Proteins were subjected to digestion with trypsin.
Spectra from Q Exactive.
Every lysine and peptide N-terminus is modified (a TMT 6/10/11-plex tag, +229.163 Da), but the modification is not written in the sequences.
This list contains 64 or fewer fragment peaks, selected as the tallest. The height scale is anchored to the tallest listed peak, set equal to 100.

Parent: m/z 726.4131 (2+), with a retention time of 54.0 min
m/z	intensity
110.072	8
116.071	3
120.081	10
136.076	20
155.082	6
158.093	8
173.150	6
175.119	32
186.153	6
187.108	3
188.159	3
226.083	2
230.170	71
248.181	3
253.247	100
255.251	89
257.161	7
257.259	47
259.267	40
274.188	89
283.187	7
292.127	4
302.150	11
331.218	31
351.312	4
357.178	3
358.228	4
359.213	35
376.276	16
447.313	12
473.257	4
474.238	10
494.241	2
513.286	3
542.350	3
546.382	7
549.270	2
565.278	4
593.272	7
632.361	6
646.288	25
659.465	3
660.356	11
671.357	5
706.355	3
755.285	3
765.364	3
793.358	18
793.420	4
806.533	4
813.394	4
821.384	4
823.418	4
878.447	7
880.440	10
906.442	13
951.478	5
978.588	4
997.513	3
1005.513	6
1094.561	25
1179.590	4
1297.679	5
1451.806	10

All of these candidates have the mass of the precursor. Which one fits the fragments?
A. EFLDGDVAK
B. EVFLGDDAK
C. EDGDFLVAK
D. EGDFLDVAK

C, sequence EDGDFLVAK.

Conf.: 99%
Peaks accounted for: 120.081 -> F immonium | 230.170 -> cleaved tag | 331.218 -> a1+ | 359.213 -> b1+ | 376.276 -> y1+ | 447.313 -> y2+ | 474.238 -> b2+ | 546.382 -> y3+ | 646.288 -> b4+ | 659.465 -> y4+ | 765.364 -> a5+ | 793.358 -> b5+ | 806.533 -> y5+ | 878.447 -> a6+ | 906.442 -> b6+ | 978.588 -> y7+ | 1005.513 -> b7+ | 1451.806 -> prec+
Likely interfering peptide: EPGFYGAIDVR (2+), giving 175.119 -> y1+ | 274.188 -> y2+ | 513.286 -> b3+ | 660.356 -> b4+ | 793.420 -> y7+ | 823.418 -> b5+ | 880.440 -> b6+ | 951.478 -> b7+ | 997.513 -> y9+ | 1094.561 -> y10+ | 1179.590 -> b9+